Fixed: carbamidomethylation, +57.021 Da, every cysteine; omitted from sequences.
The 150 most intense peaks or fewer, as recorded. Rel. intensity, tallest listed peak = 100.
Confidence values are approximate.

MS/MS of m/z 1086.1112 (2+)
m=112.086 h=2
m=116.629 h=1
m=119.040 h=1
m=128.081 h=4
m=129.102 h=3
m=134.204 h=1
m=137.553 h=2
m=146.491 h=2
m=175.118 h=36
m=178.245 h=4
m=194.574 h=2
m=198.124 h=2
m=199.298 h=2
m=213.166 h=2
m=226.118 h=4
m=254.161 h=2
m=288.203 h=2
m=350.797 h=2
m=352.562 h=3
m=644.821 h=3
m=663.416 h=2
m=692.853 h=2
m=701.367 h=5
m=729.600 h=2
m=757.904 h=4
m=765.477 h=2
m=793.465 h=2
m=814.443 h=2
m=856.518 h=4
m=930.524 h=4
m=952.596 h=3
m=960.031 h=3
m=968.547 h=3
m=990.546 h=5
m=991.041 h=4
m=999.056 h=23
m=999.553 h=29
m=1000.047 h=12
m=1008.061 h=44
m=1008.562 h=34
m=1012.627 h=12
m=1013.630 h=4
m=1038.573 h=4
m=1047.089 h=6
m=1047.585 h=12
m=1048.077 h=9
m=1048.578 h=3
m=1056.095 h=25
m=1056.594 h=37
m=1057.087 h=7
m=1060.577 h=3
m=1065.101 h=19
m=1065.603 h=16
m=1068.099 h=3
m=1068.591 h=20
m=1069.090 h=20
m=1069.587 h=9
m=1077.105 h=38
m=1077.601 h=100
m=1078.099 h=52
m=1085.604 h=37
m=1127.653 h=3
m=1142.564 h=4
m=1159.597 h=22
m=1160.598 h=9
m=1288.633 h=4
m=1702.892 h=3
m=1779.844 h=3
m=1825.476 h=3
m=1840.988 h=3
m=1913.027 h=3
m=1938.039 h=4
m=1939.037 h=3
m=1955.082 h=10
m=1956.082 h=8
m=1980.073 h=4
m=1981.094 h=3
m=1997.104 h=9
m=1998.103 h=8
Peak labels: 175.118: y1 | 1012.627: y9 | 1127.653: y10 | 1008.061: y19²⁺ | 254.161: b2 | 793.465: b8 | 930.524: b9 | 1159.597: b11 | 1288.633: b12 | 644.821: b12²⁺ | 701.367: b13²⁺ | 757.904: b14²⁺ | 814.443: b15²⁺ | 1840.988: b18 | 1997.104: b19 | 999.056: b19²⁺ | 1142.564: b11-NH3 | 692.853: b13-NH3²⁺ | 1980.073: b19-NH3 | 990.546: b19-NH3²⁺ | 765.477: a8 | 1077.105: precursor-H2O²⁺ | 1077.601: precursor-NH3²⁺ | 226.118: PAG internal | 112.086: imm. R-NH3 | 991.041: b19-NH3²⁺ iso1 | 999.553: b19²⁺ iso1 | 1000.047: b19²⁺ iso2 | 1008.562: y19²⁺ iso1 | 1013.630: y9 iso1 | 1078.099: precursor-NH3²⁺ iso1 | 1160.598: b11 iso1 | 1998.103: b19 iso1
What it could be:
* RPAGNIAIHNDELILVGGRR, 0.99
Modifications: none
Precursor mass error: -0.2 ppm
Backbone bonds with an ion: 12 of 19
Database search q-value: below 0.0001
Protein match: Uncharacterized protein (D2S45_08485, A0A3R8HI37)
Measured neutral mass: 2170.208 Da
Order not fixed by the main ion series: A3-I8, V16-G18

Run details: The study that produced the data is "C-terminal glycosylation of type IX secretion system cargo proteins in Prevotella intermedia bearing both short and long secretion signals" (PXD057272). Derived from Prevotella intermedia ATCC 25611 = DSM 20706. Sample details: strain: ATCC 25611; medium: brain-heart infusion and tryptic soy broth with hemin, vitamin K and cysteine; time: 24 h growth. The sample was digested using trypsin. The spectra were recorded on Orbitrap Fusion Lumos.